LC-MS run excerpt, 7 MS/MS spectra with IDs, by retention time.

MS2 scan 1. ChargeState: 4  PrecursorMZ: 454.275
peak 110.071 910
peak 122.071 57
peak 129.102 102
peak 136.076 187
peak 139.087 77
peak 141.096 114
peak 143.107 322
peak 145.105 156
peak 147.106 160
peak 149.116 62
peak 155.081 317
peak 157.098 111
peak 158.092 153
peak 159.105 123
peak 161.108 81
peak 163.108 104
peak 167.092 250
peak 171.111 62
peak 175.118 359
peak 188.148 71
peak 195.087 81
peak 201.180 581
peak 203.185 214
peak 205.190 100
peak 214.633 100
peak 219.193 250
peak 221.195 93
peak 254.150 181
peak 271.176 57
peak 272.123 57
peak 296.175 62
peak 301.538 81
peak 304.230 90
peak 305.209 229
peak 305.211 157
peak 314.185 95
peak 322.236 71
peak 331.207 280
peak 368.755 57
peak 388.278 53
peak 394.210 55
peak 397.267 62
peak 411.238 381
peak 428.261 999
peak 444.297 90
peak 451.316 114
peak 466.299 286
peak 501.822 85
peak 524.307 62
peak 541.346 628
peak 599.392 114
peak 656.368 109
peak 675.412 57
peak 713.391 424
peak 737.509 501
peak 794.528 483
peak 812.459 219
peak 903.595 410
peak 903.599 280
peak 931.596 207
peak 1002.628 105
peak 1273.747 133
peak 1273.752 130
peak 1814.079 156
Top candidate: [iTRAQ8plex]-K[iTRAQ8plex]GHAVGDIPGVR
Assignment confidence: confident
Formula: C66[13C]14H136N24[15N]2O21
Monoisotopic mass: 1813.0784 Da
Explained intensity: 65%
Backbone bonds with an ion: 10 of 11
Order not fixed by the main ion series: G10-V11
Fragment annotation:
peak 110.071 910 [imm(H)]
peak 122.071 57 [unknown]
peak 129.102 102 [int(VG-CO)]
peak 136.076 187 [unknown]
peak 139.087 77 [unknown]
peak 141.096 114 [unknown]
peak 143.107 322 [unknown]
peak 145.105 156 [unknown]
peak 147.106 160 [unknown]
peak 149.116 62 [unknown]
peak 155.081 317 [int(PG)]
peak 157.098 111 [int(VG)]
peak 158.092 153 [y1-NH3]
peak 159.105 123 [unknown]
peak 161.108 81 [unknown]
peak 163.108 104 [unknown]
peak 167.092 250 [int(GH-CO)]
peak 171.111 62 [int(AV)]
peak 175.118 359 [y1]
peak 188.148 71 [unknown]
peak 195.087 81 [int(GH)]
peak 201.180 581 [unknown]
peak 203.185 214 [unknown]
peak 205.190 100 [unknown]
peak 214.633 100 [y4²⁺]
peak 219.193 250 [unknown]
peak 221.195 93 [unknown]
peak 254.150 181 [int(PGV)]
peak 271.176 57 [y5²⁺]
peak 272.123 57 [int(VGD)]
peak 296.175 62 [unknown]
peak 301.538 81 [unknown]
peak 304.230 90 [unknown]
peak 305.209 229 [unknown]
peak 305.211 157 [whole tag]
peak 314.185 95 [y3-NH3]
peak 322.236 71 [unknown]
peak 331.207 280 [y3]
peak 368.755 57 [unknown]
peak 388.278 53 [unknown]
peak 394.210 55 [unknown]
peak 397.267 62 [unknown]
peak 411.238 381 [y4-NH3]
peak 428.261 999 [y4]
peak 444.297 90 [unknown]
peak 451.316 114 [unknown]
peak 466.299 286 [b3²⁺]
peak 501.822 85 [b4²⁺]
peak 524.307 62 [unknown]
peak 541.346 628 [y5]
peak 599.392 114 [unknown]
peak 656.368 109 [y6]
peak 675.412 57 [unknown]
peak 713.391 424 [y7]
peak 737.509 501 [b1]
peak 794.528 483 [b2]
peak 812.459 219 [y8]
peak 903.595 410 [unknown]
peak 903.599 280 [a3]
peak 931.596 207 [b3]
peak 1002.628 105 [b4]
peak 1273.747 133 [b7]
peak 1273.752 130 [unknown]
peak 1814.079 156 [p]

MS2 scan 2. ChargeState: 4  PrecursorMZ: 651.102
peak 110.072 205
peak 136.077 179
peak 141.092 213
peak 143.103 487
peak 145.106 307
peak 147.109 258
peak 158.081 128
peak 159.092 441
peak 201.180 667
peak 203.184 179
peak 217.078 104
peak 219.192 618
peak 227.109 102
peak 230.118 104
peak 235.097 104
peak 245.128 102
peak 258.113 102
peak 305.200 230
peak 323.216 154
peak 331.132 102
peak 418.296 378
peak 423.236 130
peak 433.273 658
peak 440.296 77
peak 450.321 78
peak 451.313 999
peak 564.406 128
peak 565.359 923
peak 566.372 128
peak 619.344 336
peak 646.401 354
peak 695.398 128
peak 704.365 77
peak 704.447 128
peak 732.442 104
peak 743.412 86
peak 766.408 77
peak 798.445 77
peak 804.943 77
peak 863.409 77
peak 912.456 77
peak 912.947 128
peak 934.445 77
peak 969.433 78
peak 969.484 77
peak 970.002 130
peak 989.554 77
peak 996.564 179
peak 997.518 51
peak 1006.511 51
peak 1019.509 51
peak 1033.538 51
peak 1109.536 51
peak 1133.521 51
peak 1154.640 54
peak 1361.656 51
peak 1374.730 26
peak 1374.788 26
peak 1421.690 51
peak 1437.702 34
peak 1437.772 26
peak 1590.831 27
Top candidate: [iTRAQ8plex]-QWLQEIDRYASENVNK[iTRAQ8plex]
Assignment confidence: confident
Formula: C101[13C]14H181N31[15N]2O35
Monoisotopic mass: 2600.3808 Da
Explained intensity: 36%
Backbone bonds with an ion: 8 of 15
Order not fixed by the main ion series: Q4-E5, I6-E12
Fragment annotation:
peak 110.072 205 [unknown]
peak 136.077 179 [imm(Y)]
peak 141.092 213 [unknown]
peak 143.103 487 [unknown]
peak 145.106 307 [unknown]
peak 147.109 258 [unknown]
peak 158.081 128 [unknown]
peak 159.092 441 [imm(W)]
peak 201.180 667 [unknown]
peak 203.184 179 [unknown]
peak 217.078 104 [unknown]
peak 219.192 618 [unknown]
peak 227.109 102 [unknown]
peak 230.118 104 [unknown]
peak 235.097 104 [unknown]
peak 245.128 102 [unknown]
peak 258.113 102 [unknown]
peak 305.200 230 [unknown]
peak 323.216 154 [unknown]
peak 331.132 102 [unknown]
peak 418.296 378 [unknown]
peak 423.236 130 [unknown]
peak 433.273 658 [b1]
peak 440.296 77 [unknown]
peak 450.321 78 [unknown]
peak 451.313 999 [y1]
peak 564.406 128 [unknown]
peak 565.359 923 [y2]
peak 566.372 128 [unknown]
peak 619.344 336 [b2]
peak 646.401 354 [unknown]
peak 695.398 128 [unknown]
peak 704.365 77 [unknown]
peak 704.447 128 [a3]
peak 732.442 104 [b3]
peak 743.412 86 [unknown]
peak 766.408 77 [unknown]
peak 798.445 77 [unknown]
peak 804.943 77 [unknown]
peak 863.409 77 [unknown]
peak 912.456 77 [b12²⁺]
peak 912.947 128 [unknown]
peak 934.445 77 [unknown]
peak 969.433 78 [unknown]
peak 969.484 77 [b13²⁺]
peak 970.002 130 [unknown]
peak 989.554 77 [b5]
peak 996.564 179 [unknown]
peak 997.518 51 [unknown]
peak 1006.511 51 [unknown]
peak 1019.509 51 [unknown]
peak 1033.538 51 [unknown]
peak 1109.536 51 [unknown]
peak 1133.521 51 [unknown]
peak 1154.640 54 [unknown]
peak 1361.656 51 [unknown]
peak 1374.730 26 [unknown]
peak 1374.788 26 [unknown]
peak 1421.690 51 [unknown]
peak 1437.702 34 [unknown]
peak 1437.772 26 [unknown]
peak 1590.831 27 [b10-NH3]

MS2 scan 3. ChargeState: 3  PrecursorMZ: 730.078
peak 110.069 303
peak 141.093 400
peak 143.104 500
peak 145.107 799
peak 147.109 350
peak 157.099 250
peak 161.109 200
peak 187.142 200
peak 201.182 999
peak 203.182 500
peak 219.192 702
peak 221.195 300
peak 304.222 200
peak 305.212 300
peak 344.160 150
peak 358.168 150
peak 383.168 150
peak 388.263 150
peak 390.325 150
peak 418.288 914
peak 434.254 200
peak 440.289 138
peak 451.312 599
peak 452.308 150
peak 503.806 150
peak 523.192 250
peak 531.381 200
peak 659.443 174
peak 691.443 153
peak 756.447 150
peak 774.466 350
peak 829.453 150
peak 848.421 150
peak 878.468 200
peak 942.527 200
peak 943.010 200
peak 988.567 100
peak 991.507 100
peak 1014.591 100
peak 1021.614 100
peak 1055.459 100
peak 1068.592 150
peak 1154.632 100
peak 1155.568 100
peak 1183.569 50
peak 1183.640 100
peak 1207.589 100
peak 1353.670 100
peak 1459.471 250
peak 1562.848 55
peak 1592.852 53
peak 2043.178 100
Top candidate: [iTRAQ8plex]-LLQDFFNGRDLNK[iTRAQ8plex]
Assignment confidence: probable
Formula: C85[13C]14H158N26[15N]2O27
Monoisotopic mass: 2187.2262 Da
Explained intensity: 17%
Backbone bonds with an ion: 6 of 12
Order not fixed by the main ion series: L1-L2, G8-N12
Fragment annotation:
peak 110.069 303 [unknown]
peak 141.093 400 [unknown]
peak 143.104 500 [unknown]
peak 145.107 799 [unknown]
peak 147.109 350 [unknown]
peak 157.099 250 [unknown]
peak 161.109 200 [unknown]
peak 187.142 200 [unknown]
peak 201.182 999 [unknown]
peak 203.182 500 [unknown]
peak 219.192 702 [unknown]
peak 221.195 300 [unknown]
peak 304.222 200 [unknown]
peak 305.212 300 [whole tag]
peak 344.160 150 [unknown]
peak 358.168 150 [unknown]
peak 383.168 150 [unknown]
peak 388.263 150 [unknown]
peak 390.325 150 [unknown]
peak 418.288 914 [unknown]
peak 434.254 200 [unknown]
peak 440.289 138 [unknown]
peak 451.312 599 [y1]
peak 452.308 150 [unknown]
peak 503.806 150 [y6²⁺]
peak 523.192 250 [unknown]
peak 531.381 200 [b2]
peak 659.443 174 [b3]
peak 691.443 153 [unknown]
peak 756.447 150 [b4-H2O]
peak 774.466 350 [b4]
peak 829.453 150 [unknown]
peak 848.421 150 [unknown]
peak 878.468 200 [unknown]
peak 942.527 200 [unknown]
peak 943.010 200 [unknown]
peak 988.567 100 [y6-H2O]
peak 991.507 100 [unknown]
peak 1014.591 100 [unknown]
peak 1021.614 100 [unknown]
peak 1055.459 100 [unknown]
peak 1068.592 150 [b6]
peak 1154.632 100 [unknown]
peak 1155.568 100 [unknown]
peak 1183.569 50 [unknown]
peak 1183.640 100 [unknown]
peak 1207.589 100 [unknown]
peak 1353.670 100 [unknown]
peak 1459.471 250 [unknown]
peak 1562.848 55 [unknown]
peak 1592.852 53 [unknown]
peak 2043.178 100 [unknown]

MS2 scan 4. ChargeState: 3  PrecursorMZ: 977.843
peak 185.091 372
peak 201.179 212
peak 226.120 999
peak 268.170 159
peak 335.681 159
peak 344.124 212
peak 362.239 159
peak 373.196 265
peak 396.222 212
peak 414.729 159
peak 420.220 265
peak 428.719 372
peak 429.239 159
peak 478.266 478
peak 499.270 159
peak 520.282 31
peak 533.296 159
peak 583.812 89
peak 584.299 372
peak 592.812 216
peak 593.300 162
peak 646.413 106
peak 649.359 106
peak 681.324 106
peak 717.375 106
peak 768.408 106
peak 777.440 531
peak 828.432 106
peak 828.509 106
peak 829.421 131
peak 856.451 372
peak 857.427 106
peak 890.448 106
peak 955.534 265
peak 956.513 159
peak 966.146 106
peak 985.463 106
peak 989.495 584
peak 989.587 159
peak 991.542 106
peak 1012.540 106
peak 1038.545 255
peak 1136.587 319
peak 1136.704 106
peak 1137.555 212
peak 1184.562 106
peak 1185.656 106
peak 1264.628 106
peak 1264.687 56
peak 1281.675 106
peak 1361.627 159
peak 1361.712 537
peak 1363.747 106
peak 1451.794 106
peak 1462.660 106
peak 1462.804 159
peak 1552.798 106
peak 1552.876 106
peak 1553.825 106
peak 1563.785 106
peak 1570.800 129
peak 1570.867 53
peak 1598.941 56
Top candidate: [iTRAQ8plex]-GHNGWVTQIATTPQFPDMILSASR
Assignment confidence: confident
Formula: C123[13C]7H203N36[15N]O38S
Monoisotopic mass: 2930.5016 Da
Explained intensity: 51%
Backbone bonds with an ion: 13 of 23
Order not fixed by the main ion series: H2-G4, V6-Q8, P16-D17, M18-I19, S21-R24
Fragment annotation:
peak 185.091 372 [unknown]
peak 201.179 212 [unknown]
peak 226.120 999 [int(PQ)]
peak 268.170 159 [unknown]
peak 335.681 159 [b4²⁺]
peak 344.124 212 [unknown]
peak 362.239 159 [b1]
peak 373.196 265 [unknown]
peak 396.222 212 [unknown]
peak 414.729 159 [unknown]
peak 420.220 265 [y4]
peak 428.719 372 [b5²⁺]
peak 429.239 159 [unknown]
peak 478.266 478 [unknown]
peak 499.270 159 [unknown]
peak 520.282 31 [unknown]
peak 533.296 159 [y5]
peak 583.812 89 [b8-H2O²⁺]
peak 584.299 372 [b8-NH3²⁺]
peak 592.812 216 [b8²⁺]
peak 593.300 162 [unknown]
peak 646.413 106 [unknown]
peak 649.359 106 [b9²⁺]
peak 681.324 106 [unknown]
peak 717.375 106 [unknown]
peak 768.408 106 [unknown]
peak 777.440 531 [y7]
peak 828.432 106 [unknown]
peak 828.509 106 [unknown]
peak 829.421 131 [unknown]
peak 856.451 372 [b5]
peak 857.427 106 [y23³⁺]
peak 890.448 106 [unknown]
peak 955.534 265 [unknown]
peak 956.513 159 [unknown]
peak 966.146 106 [unknown]
peak 985.463 106 [unknown]
peak 989.495 584 [y9]
peak 989.587 159 [unknown]
peak 991.542 106 [unknown]
peak 1012.540 106 [unknown]
peak 1038.545 255 [y19²⁺]
peak 1136.587 319 [y10]
peak 1136.704 106 [unknown]
peak 1137.555 212 [unknown]
peak 1184.562 106 [unknown]
peak 1185.656 106 [unknown]
peak 1264.628 106 [y11]
peak 1264.687 56 [unknown]
peak 1281.675 106 [unknown]
peak 1361.627 159 [unknown]
peak 1361.712 537 [y12]
peak 1363.747 106 [unknown]
peak 1451.794 106 [b11-H2O]
peak 1462.660 106 [unknown]
peak 1462.804 159 [unknown]
peak 1552.798 106 [b12-H2O]
peak 1552.876 106 [unknown]
peak 1553.825 106 [b12-NH3]
peak 1563.785 106 [y14]
peak 1570.800 129 [b12]
peak 1570.867 53 [unknown]
peak 1598.941 56 [unknown]

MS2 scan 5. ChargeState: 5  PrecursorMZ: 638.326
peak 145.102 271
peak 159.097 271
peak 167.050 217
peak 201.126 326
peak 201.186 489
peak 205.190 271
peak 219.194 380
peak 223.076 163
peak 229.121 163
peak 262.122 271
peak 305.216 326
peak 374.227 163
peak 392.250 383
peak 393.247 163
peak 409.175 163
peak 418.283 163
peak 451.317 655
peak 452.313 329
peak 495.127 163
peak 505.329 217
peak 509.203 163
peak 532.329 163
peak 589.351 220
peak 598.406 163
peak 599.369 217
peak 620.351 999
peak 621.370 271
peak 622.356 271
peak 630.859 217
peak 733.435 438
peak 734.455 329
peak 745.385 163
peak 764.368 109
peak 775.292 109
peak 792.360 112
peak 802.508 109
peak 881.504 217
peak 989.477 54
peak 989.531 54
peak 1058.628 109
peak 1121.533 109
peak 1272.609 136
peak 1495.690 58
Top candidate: [iTRAQ8plex]-SLDLFNC[Methylthio]EVTNLNDYRENVFK[iTRAQ8plex]
Assignment confidence: probable
Formula: C126[13C]14H219N35[15N]2O43S2
Monoisotopic mass: 3186.5939 Da
Explained intensity: 27%
Backbone bonds with an ion: 6 of 20
Order not fixed by the main ion series: F5-E8, V9-F20
Fragment annotation:
peak 145.102 271 [unknown]
peak 159.097 271 [unknown]
peak 167.050 217 [unknown]
peak 201.126 326 [unknown]
peak 201.186 489 [unknown]
peak 205.190 271 [unknown]
peak 219.194 380 [unknown]
peak 223.076 163 [unknown]
peak 229.121 163 [unknown]
peak 262.122 271 [unknown]
peak 305.216 326 [unknown]
peak 374.227 163 [unknown]
peak 392.250 383 [b1]
peak 393.247 163 [unknown]
peak 409.175 163 [unknown]
peak 418.283 163 [unknown]
peak 451.317 655 [y1]
peak 452.313 329 [unknown]
peak 495.127 163 [unknown]
peak 505.329 217 [b2]
peak 509.203 163 [unknown]
peak 532.329 163 [unknown]
peak 589.351 220 [unknown]
peak 598.406 163 [unknown]
peak 599.369 217 [unknown]
peak 620.351 999 [b3]
peak 621.370 271 [unknown]
peak 622.356 271 [unknown]
peak 630.859 217 [unknown]
peak 733.435 438 [b4]
peak 734.455 329 [unknown]
peak 745.385 163 [unknown]
peak 764.368 109 [unknown]
peak 775.292 109 [unknown]
peak 792.360 112 [unknown]
peak 802.508 109 [unknown]
peak 881.504 217 [unknown]
peak 989.477 54 [unknown]
peak 989.531 54 [unknown]
peak 1058.628 109 [unknown]
peak 1121.533 109 [unknown]
peak 1272.609 136 [b8]
peak 1495.690 58 [unknown]

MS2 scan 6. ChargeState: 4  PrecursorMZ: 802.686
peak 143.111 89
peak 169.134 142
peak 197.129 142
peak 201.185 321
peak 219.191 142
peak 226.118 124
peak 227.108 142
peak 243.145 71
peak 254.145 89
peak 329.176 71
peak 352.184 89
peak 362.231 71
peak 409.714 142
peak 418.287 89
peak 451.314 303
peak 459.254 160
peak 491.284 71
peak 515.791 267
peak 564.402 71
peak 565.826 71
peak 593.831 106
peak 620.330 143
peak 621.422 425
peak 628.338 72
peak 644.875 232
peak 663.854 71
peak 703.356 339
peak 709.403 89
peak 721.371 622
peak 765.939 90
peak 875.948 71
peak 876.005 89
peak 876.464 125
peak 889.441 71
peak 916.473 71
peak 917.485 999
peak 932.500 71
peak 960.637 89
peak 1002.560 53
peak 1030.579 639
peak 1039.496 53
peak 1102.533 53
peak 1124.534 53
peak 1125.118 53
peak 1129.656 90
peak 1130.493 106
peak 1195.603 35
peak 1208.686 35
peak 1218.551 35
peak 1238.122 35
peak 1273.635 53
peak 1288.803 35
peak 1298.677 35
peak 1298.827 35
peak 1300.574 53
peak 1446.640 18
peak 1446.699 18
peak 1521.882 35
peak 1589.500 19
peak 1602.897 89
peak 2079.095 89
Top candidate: [iTRAQ8plex]-GEETPVIVGSALC[Methylthio]ALEGRDPELGLK[iTRAQ8plex]
Assignment confidence: confident
Formula: C125[13C]14H235N35[15N]2O44S2
Monoisotopic mass: 3206.7140 Da
Explained intensity: 58%
Backbone bonds with an ion: 15 of 24
Order not fixed by the main ion series: P5-V6, G9-A11, C13-A14, G17-L22
Fragment annotation:
peak 143.111 89 [unknown]
peak 169.134 142 [int(PV-CO)]
peak 197.129 142 [int(PV)]
peak 201.185 321 [unknown]
peak 219.191 142 [unknown]
peak 226.118 124 [unknown]
peak 227.108 142 [unknown]
peak 243.145 71 [unknown]
peak 254.145 89 [unknown]
peak 329.176 71 [unknown]
peak 352.184 89 [unknown]
peak 362.231 71 [b1]
peak 409.714 142 [unknown]
peak 418.287 89 [unknown]
peak 451.314 303 [y1]
peak 459.254 160 [unknown]
peak 491.284 71 [b2]
peak 515.791 267 [unknown]
peak 564.402 71 [y2]
peak 565.826 71 [unknown]
peak 593.831 106 [unknown]
peak 620.330 143 [b3]
peak 621.422 425 [y3]
peak 628.338 72 [unknown]
peak 644.875 232 [y9²⁺]
peak 663.854 71 [unknown]
peak 703.356 339 [b4-H2O]
peak 709.403 89 [y10²⁺]
peak 721.371 622 [b4]
peak 765.939 90 [y11²⁺]
peak 875.948 71 [y13²⁺]
peak 876.005 89 [unknown]
peak 876.464 125 [unknown]
peak 889.441 71 [unknown]
peak 916.473 71 [unknown]
peak 917.485 999 [b6]
peak 932.500 71 [y14²⁺]
peak 960.637 89 [unknown]
peak 1002.560 53 [unknown]
peak 1030.579 639 [b7]
peak 1039.496 53 [unknown]
peak 1102.533 53 [unknown]
peak 1124.534 53 [unknown]
peak 1125.118 53 [unknown]
peak 1129.656 90 [b8]
peak 1130.493 106 [unknown]
peak 1195.603 35 [unknown]
peak 1208.686 35 [unknown]
peak 1218.551 35 [unknown]
peak 1238.122 35 [unknown]
peak 1273.635 53 [unknown]
peak 1288.803 35 [unknown]
peak 1298.677 35 [unknown]
peak 1298.827 35 [unknown]
peak 1300.574 53 [unknown]
peak 1446.640 18 [unknown]
peak 1446.699 18 [unknown]
peak 1521.882 35 [unknown]
peak 1589.500 19 [unknown]
peak 1602.897 89 [unknown]
peak 2079.095 89 [y17]

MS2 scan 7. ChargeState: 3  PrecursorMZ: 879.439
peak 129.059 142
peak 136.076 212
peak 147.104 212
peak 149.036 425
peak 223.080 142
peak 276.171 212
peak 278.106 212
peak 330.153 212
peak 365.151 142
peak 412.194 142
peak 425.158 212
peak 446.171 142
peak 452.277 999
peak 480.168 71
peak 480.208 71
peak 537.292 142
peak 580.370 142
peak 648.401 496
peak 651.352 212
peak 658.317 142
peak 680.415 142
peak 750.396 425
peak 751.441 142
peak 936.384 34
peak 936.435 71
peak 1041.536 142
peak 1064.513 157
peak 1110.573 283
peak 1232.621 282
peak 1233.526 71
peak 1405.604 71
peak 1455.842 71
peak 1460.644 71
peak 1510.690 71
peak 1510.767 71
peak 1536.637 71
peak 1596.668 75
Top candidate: [iTRAQ8plex]-FPVFNMSYNPAENAVLLC[Methylthio]TR
Assignment confidence: probable
Formula: C111[13C]7H182N29[15N]O32S3
Monoisotopic mass: 2635.2904 Da
Explained intensity: 47%
Backbone bonds with an ion: 7 of 19
Order not fixed by the main ion series: P2-V3, F4-N9, P10-A11, E12-A14, V15-L17, T19-R20
Fragment annotation:
peak 129.059 142 [unknown]
peak 136.076 212 [imm(Y)]
peak 147.104 212 [unknown]
peak 149.036 425 [unknown]
peak 223.080 142 [unknown]
peak 276.171 212 [y2]
peak 278.106 212 [unknown]
peak 330.153 212 [unknown]
peak 365.151 142 [unknown]
peak 412.194 142 [unknown]
peak 425.158 212 [y3]
peak 446.171 142 [unknown]
peak 452.277 999 [b1]
peak 480.168 71 [unknown]
peak 480.208 71 [unknown]
peak 537.292 142 [unknown]
peak 580.370 142 [unknown]
peak 648.401 496 [b3]
peak 651.352 212 [unknown]
peak 658.317 142 [unknown]
peak 680.415 142 [unknown]
peak 750.396 425 [y6]
peak 751.441 142 [unknown]
peak 936.384 34 [unknown]
peak 936.435 71 [unknown]
peak 1041.536 142 [unknown]
peak 1064.513 157 [y9]
peak 1110.573 283 [b7-NH3]
peak 1232.621 282 [y11]
peak 1233.526 71 [unknown]
peak 1405.604 71 [unknown]
peak 1455.842 71 [unknown]
peak 1460.644 71 [unknown]
peak 1510.690 71 [unknown]
peak 1510.767 71 [unknown]
peak 1536.637 71 [unknown]
peak 1596.668 75 [unknown]

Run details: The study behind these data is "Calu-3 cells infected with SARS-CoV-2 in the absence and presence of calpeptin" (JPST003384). Species sampled: Homo sapiens. Sample conditions: strain: Calu-3; material: cells. The peptides come from proteins digested with trypsin. Spectrometer: TripleTOF 5600.